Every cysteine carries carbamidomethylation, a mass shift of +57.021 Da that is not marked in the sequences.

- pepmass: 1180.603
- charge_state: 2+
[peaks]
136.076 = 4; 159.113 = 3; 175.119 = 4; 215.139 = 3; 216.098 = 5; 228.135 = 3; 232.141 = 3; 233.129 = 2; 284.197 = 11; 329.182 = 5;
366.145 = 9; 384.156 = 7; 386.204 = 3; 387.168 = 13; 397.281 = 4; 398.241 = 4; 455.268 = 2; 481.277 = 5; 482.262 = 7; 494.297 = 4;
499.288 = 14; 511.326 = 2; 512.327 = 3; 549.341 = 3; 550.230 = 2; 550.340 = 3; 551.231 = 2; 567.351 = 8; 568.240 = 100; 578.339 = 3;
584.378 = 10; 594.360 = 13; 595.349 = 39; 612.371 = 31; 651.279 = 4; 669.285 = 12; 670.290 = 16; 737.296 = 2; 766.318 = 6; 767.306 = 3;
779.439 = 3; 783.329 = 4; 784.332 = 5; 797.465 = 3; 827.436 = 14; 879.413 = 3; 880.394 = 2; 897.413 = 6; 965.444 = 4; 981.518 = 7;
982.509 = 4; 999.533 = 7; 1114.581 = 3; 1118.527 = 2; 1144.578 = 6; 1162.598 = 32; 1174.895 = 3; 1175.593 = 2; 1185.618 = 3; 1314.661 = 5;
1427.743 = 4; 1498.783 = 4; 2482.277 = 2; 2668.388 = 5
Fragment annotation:
175.119: y1 +R
827.436: y9
1114.581: y12 +SSI
1185.618: y13 +A
1314.661: y14 +E
1427.743: y15 +L
1498.783: y16 +A
1175.593: b11
Proposed peptides:
1) FSLQVSEAALEASSIPEGAAGGIR (prob. 0.90)
Molecular formula: C102H166N28O36
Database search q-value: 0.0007
Neutral mass: 2359.191 Da
Stretches of unproven order: F1-A8, S13-I15, P16-I23

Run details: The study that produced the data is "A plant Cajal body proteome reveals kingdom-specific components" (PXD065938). Species sampled: Nicotiana benthamiana. Sample details: material: leaf nuclear fractions and isolated Cajal bodies; extract: fluorescence-activated sorted nuclei and particles, crosslink reversed; method: label-free, Orbitrap Exploris 480, top20 HCD; pooled peak list. Protein digestion was performed with trypsin. Fragment m/z values are singly charged equivalents where a charge could be assigned, and as recorded otherwise.